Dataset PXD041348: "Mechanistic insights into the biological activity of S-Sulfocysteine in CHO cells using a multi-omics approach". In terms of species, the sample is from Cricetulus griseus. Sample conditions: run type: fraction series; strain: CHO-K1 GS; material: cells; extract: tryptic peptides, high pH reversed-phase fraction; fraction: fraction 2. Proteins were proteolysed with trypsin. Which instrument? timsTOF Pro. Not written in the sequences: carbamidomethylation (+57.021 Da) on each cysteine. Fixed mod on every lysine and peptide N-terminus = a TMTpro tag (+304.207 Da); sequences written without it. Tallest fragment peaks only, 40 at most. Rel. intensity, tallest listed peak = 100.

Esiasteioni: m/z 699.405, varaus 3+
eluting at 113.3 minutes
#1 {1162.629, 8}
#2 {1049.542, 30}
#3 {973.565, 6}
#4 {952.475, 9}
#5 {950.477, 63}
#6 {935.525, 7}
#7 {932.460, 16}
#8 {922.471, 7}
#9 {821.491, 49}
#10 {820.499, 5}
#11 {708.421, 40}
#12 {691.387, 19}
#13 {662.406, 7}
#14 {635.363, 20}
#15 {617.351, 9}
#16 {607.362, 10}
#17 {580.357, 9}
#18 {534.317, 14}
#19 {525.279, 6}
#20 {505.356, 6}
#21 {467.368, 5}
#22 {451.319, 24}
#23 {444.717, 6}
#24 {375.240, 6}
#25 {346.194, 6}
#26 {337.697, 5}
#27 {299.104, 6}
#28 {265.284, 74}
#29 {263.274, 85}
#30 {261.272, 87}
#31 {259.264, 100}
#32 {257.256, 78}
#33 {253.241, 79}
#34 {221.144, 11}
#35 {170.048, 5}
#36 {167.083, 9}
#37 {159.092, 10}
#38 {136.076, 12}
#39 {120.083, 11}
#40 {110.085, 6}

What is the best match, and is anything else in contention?
QTTGEEVLLIQEK
Confidence in the match: 99%

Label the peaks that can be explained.
| m/z | ion |
|---|---|
| 950.477 | b6 |
| 821.491 | y4 |
| 708.421 | y3 |
| 1049.542 | b7 |
| 451.319 | y1 |
| 635.363 | b3 |
| 691.387 | y3-NH3 |
| 932.460 | b6-H2O |
| 534.317 | b2 |
| 607.362 | a3 |
| 580.357 | y2 |
| 617.351 | b3-H2O |
| 1162.629 | b8 |
| 346.194 | y3-NH3²⁺ |

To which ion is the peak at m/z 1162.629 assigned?
The identity of the m/z 1162.629 peak is b8: the first 8 residues (QTTGEEVL), charge 1+.

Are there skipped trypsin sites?
No site was missed.

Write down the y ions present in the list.
y1, y2, y3 and y4.

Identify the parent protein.
Actin cross-linking family 7 (Macf1, A0A9J7GP70), residues 5592 to 5604 (other genes whose proteins hold it: 4).